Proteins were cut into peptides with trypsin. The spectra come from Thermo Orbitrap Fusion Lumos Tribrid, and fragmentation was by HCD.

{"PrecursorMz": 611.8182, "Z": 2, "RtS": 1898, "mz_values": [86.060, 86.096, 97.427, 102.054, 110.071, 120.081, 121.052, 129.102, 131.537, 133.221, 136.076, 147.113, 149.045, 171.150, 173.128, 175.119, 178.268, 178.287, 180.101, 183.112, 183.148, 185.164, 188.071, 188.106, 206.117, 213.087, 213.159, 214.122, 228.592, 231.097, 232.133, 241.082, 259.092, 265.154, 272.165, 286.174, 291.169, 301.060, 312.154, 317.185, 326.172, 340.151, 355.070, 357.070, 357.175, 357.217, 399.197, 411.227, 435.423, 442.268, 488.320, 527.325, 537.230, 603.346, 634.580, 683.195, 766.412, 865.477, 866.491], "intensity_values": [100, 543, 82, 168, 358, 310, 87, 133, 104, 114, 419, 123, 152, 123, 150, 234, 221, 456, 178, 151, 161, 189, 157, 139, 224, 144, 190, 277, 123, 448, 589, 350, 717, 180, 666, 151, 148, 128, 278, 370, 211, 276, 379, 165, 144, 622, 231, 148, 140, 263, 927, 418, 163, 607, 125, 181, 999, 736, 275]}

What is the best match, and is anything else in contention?
EEVVYDLSIR
Probability correct: 0.99

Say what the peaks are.
y1: 175.119
y4: 488.320
y5: 603.346
y6: 766.412
y7: 865.477
b2: 259.092
b2-H2O: 241.082
b3-H2O: 340.151
a1: 102.054
a2: 231.097
immonium L/I: 86.096
immonium Y: 136.076